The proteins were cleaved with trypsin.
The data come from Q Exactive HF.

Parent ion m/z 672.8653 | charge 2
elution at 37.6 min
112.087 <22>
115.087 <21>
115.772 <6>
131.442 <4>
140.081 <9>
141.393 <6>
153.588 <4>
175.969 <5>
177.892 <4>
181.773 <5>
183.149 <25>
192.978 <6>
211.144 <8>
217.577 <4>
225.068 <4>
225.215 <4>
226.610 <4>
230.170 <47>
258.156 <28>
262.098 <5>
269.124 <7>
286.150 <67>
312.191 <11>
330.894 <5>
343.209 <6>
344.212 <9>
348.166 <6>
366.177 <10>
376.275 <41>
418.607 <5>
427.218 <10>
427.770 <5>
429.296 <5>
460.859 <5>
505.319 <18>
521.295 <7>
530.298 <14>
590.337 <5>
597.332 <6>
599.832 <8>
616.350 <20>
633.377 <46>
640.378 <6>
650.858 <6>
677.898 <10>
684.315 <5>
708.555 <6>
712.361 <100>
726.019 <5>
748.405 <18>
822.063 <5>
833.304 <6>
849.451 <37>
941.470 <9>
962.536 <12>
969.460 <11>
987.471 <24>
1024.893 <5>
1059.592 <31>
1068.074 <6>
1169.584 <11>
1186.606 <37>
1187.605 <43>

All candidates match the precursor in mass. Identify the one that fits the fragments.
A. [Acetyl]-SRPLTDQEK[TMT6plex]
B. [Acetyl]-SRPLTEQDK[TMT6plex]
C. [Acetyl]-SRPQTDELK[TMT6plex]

Answer: A
How many b and y ions does each candidate match? 12 for A, 9 for B and 6 for C.

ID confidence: confident, 99%
Peak labels: 112.087 -> imm(R-17), 183.149 -> internal PL-28, 211.144 -> internal PL, 230.170 -> whole tag, 258.156 -> a2, 269.124 -> b2-17, 286.150 -> b2, 312.191 -> internal PLT, 366.177 -> b3-17, 376.275 -> y1, 427.218 -> internal PLTD, 505.319 -> y2, 521.295 -> y7-18^2, 530.298 -> y7^2, 597.332 -> b5, 599.832 -> y8-17^2, 616.350 -> y3-17, 633.377 -> y3, 684.315 -> internal PLTDQE, 712.361 -> b6, 748.405 -> y4, 849.451 -> y5, 941.470 -> a8, 962.536 -> y6, 969.460 -> b8, 1059.592 -> y7